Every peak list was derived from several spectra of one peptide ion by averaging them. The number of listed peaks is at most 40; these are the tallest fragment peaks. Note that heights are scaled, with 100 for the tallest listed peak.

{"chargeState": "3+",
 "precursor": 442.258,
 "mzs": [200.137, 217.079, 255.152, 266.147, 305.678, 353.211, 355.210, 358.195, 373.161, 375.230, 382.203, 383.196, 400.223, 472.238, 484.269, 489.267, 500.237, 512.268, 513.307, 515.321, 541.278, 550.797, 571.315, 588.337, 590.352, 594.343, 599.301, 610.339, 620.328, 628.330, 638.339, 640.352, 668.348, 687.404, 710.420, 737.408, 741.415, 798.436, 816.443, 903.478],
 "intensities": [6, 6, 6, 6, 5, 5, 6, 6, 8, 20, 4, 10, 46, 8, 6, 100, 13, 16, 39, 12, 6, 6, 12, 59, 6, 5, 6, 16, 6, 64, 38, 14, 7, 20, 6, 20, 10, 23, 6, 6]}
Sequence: PKPVSEVVNISR
Confidence in the match: secure, 99%
Modifications: none
Chemical formula: C58H101N17O18
Calculated mass: 1323.7510 Da
Share of listed intensity explained: 55%
Bonds covered: 6 of 11
Order taken from the database: P1-V4, I10-R12
Annotated peaks: 217.079 internal SE; 255.152 b5 2+; 375.230 y3; 472.238 y4-NH3; 489.267 y4; 512.268 internal PVSEV; 571.315 y5-NH3; 588.337 y5; 610.339 a6; 620.328 b6-H2O; 638.339 b6; 687.404 y6; 737.408 b7; 798.436 y7-H2O; 816.443 y7; 903.478 y8

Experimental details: Sample species: Zea mays. Ion dissociation was performed by CID.